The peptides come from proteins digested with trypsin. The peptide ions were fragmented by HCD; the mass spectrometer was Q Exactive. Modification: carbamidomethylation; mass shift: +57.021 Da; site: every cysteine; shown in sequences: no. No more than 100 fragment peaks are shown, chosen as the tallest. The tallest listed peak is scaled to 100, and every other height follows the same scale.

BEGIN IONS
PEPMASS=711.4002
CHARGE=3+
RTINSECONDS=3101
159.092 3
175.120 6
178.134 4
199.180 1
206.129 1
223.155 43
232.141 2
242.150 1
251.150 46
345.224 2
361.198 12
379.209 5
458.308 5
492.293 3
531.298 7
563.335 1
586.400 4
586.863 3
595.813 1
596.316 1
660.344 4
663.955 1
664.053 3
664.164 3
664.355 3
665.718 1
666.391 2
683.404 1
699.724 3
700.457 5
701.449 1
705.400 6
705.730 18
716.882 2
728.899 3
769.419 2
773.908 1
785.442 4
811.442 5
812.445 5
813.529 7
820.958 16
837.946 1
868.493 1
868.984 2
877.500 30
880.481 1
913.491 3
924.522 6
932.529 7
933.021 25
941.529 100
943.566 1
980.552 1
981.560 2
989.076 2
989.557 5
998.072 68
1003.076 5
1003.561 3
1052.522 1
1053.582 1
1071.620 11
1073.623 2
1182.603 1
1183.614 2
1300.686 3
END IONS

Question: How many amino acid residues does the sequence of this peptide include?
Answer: Peptide length = 18 residues.

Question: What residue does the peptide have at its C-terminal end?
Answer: R = arginine.

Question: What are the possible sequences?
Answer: HLQLAIRNDEELNKLLGR
Reliability: near certain

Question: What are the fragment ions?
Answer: 175.120: y1; 223.155: a2; 232.141: y2; 242.150: int. LQ; 251.150: b2; 345.224: y3; 361.198: b3-H2O; 379.209: b3; 458.308: y4; 492.293: b4; 531.298: b9++; 563.335: b5; 586.400: y5; 595.813: b10++; 596.316: b10++ iso1; 660.344: b11++; 665.718: y17+++; 700.457: y6; 705.400: precursor-H2O+++; 705.730: precursor-NH3+++; 716.882: b12++; 728.899: y12++; 773.908: b13++; 785.442: y13++; 812.445: y14-NH3++; 813.529: y7; 820.958: y14++; 837.946: b14++; 868.493: y15-H2O++; 868.984: y15-NH3++; 877.500: y15++; 932.529: y16-H2O++; 933.021: y16-NH3++; 941.529: y16++; 989.076: y17-H2O++; 989.557: y17-NH3++; 998.072: y17++; 1071.620: y9; 1300.686: y11